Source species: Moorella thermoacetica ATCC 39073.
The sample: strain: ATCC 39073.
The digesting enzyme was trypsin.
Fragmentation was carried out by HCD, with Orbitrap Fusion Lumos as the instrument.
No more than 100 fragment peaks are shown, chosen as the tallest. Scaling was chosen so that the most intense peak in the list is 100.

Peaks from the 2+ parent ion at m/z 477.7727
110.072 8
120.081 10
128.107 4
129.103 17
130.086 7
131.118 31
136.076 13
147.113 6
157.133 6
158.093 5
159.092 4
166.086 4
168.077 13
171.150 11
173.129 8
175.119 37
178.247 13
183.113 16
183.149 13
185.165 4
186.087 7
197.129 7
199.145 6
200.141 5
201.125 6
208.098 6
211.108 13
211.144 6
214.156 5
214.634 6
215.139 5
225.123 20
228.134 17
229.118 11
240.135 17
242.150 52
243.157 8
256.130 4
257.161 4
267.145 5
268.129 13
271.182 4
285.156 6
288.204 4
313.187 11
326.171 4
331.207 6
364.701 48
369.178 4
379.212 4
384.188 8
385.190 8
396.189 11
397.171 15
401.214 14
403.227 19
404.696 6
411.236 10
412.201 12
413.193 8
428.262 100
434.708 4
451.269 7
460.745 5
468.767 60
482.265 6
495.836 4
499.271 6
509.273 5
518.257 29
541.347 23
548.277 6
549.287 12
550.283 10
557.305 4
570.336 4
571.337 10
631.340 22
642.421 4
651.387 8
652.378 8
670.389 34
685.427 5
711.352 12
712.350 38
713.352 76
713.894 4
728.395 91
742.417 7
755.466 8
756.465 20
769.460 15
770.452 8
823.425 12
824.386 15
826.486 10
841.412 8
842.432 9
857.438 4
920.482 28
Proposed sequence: QGVEIPGVR (prob. 99%)
Modified residues: none
Molecular formula: C41H71N13O13
Calculated monoisotopic mass: 953.5294 Da
Precursor mass error: +1.5 ppm
Matched intensity: 28%
Bond coverage: 7 of 8
Residues whose order the peaks leave open: G7-V8
Ion assignments: 158.093 = a2, 168.077 = b2-H2O, 175.119 = y1, 186.087 = b2, 214.634 = y4 2+, 257.161 = a3, 267.145 = b3-H2O, 268.129 = b3-NH3, 285.156 = b3, 331.207 = y3, 396.189 = b4-H2O, 397.171 = b4-NH3, 411.236 = y4-NH3, 428.262 = y4, 468.767 = p-H2O 2+, 509.273 = b5-H2O, 541.347 = y5, 652.378 = y6-H2O, 670.389 = y6, 769.460 = y7, 826.486 = y8